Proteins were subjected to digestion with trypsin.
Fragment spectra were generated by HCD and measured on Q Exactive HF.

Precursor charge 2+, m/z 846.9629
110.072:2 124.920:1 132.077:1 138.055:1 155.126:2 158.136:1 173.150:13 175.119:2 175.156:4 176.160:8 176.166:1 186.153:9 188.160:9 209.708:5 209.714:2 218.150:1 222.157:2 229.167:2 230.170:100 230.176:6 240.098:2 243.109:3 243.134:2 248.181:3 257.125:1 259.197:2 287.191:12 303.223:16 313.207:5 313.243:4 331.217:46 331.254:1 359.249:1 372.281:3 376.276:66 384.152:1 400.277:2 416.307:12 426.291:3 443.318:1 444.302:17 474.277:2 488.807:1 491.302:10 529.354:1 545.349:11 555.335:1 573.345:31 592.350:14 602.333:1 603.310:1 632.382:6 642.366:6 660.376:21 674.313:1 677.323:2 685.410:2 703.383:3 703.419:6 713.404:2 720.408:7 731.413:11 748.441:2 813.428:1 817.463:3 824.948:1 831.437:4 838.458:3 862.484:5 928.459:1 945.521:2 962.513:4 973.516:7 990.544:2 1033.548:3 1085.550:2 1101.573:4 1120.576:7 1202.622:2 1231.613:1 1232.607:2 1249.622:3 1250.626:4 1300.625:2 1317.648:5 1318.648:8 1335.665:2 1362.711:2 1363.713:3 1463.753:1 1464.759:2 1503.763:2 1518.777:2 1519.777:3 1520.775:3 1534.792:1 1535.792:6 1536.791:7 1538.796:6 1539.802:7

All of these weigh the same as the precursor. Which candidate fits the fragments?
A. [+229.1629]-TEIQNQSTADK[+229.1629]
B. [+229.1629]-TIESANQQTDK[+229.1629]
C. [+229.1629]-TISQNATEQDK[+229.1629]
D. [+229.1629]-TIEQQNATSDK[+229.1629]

B, namely [+229.1629]-TIESANQQTDK[+229.1629]. Number of matched b and y ions: 8 for A, 18 for B, 9 for C and 10 for D.

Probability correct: 99%
Assignments: y1 at 376.276 | y2 at 491.302 | y3 at 592.350 | y4 at 720.408 | y6 at 962.513 | y7 at 1033.548 | y8 at 1120.576 | y9 at 1249.622 | y10 at 1362.711 | b1 at 331.217 | b2 at 444.302 | b3 at 573.345 | b4 at 660.376 | b5 at 731.413 | b7 at 973.516 | b8 at 1101.573 | b9 at 1202.622 | b10 at 1317.648 | y1-NH3 at 359.249 | y2-NH3 at 474.277 | y4-NH3 at 703.383 | y5-NH3 at 831.437 | y9-H2O at 1231.613 | b2-H2O at 426.291 | b3-H2O at 555.335 | b4-H2O at 642.366 | b5-H2O at 713.404 | b10-NH3 at 1300.625 | a1 at 303.223 | a2 at 416.307 | a3 at 545.349 | a4 at 632.382 | a5 at 703.419 | a7 at 945.521 | NQ internal at 243.109 | IE internal at 243.134 | QQ internal at 257.125 | tag ion at 230.170 | y9-H2O 13C at 1232.607 | y9 13C at 1250.626 | b10 13C at 1318.648